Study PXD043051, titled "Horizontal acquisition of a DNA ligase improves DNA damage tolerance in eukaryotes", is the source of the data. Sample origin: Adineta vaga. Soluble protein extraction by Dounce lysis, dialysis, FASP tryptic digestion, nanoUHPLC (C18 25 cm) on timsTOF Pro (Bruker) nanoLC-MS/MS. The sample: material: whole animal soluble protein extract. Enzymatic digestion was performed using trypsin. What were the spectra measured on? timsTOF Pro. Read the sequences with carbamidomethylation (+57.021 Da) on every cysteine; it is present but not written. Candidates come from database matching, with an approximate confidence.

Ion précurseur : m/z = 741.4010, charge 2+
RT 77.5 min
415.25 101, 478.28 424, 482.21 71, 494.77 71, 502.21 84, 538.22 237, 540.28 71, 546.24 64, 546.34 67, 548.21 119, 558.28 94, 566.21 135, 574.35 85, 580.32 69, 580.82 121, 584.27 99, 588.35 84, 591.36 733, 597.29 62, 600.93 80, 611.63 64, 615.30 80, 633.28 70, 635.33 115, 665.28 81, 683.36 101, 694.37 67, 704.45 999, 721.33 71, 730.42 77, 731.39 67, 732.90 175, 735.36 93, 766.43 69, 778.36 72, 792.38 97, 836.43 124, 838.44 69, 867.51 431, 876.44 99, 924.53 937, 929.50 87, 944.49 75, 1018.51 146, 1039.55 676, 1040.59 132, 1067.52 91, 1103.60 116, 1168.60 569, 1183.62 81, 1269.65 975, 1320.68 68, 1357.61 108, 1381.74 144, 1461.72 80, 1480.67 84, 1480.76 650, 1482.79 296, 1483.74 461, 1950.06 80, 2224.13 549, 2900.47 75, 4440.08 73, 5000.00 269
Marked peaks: y(4) at 478.28; y(5) at 591.36; y(6) at 704.45; y(7) at 867.51; y(8) at 924.53; y(9) at 1039.55; y(10) at 1168.60; y(11) at 1269.65; y(11)^2 at 635.33; b(5) at 558.28; b(6) at 615.30; b(7) at 778.36; y(12)-17^2 at 683.36; b(6)-18 at 597.29; parent-17^2 at 732.90
Best hit: VLTEDGYILGVFR - firm
Molecular formula: C69H108N16O20
Calculated mass: 1480.7926 Da
Precursor error: -3.5 ppm
Explained intensity: 51%
Cleavages seen: 8 of 12
From protein: Lipase (EDS130_LOCUS25703, A0A815KC76)
Protein positions: 50-62
Residues whose order the peaks leave open: V1-L2, G10-R13